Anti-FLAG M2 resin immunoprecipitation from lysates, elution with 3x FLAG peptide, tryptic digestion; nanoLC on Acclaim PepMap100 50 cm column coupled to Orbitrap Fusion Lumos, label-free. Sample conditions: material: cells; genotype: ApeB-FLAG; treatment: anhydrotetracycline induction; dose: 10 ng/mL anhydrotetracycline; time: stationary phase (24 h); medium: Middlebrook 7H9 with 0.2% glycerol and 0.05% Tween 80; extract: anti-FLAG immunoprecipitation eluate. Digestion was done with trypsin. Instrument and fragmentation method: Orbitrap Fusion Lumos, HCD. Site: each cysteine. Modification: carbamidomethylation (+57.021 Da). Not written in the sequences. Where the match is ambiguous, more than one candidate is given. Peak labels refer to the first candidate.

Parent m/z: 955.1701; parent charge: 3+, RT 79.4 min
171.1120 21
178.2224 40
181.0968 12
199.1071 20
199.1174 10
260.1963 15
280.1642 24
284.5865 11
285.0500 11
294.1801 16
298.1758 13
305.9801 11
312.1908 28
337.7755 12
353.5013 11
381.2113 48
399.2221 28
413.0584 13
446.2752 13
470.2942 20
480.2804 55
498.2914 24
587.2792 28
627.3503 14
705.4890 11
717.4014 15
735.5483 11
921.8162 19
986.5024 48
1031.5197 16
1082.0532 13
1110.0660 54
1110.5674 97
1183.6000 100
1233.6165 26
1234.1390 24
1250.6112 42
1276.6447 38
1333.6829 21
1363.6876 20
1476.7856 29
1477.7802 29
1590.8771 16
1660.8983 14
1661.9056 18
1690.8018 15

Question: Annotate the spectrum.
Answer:
  171.1120 a(2)+
  181.0968 b(2)-H2O+
  199.1071 b(2)+
  260.1963 y(2)+
  280.1642 int. PLS-H2O
  294.1801 b(3)-H2O+
  298.1758 int. PLS
  312.1908 b(3)+
  381.2113 b(4)-H2O+
  399.2221 b(4)+
  446.2752 y(3)+
  470.2942 a(5)+
  480.2804 b(5)-H2O+
  498.2914 b(5)+
  627.3503 b(6)-H2O+
  717.4014 y(5)+
  986.5024 y(8)+
  1110.0660 y(20)++
  1110.5674 y(20)++ M+1
  1183.6000 y(21)++
  1250.6112 y(10)+
  1276.6447 y(23)++
  1363.6876 y(11)+
  1476.7856 y(12)+
  1477.7802 y(12)+ M+1
  1660.8983 y(14)+
  1661.9056 y(14)+ M+1

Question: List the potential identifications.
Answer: TPLSVFGTDEGVAILLTYGPDRDWLK
Match confidence: secure, 99%
Also possible: none close

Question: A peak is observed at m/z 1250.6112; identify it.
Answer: The peak at m/z 1250.6112 is y(10)+: the last 10 residues (TYGPDRDWLK), charge 1+.

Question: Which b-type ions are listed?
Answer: b2, b3, b4 and b5.

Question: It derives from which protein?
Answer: Peptidase (MSMEI_0941, I7G2T3), residues 45 to 70.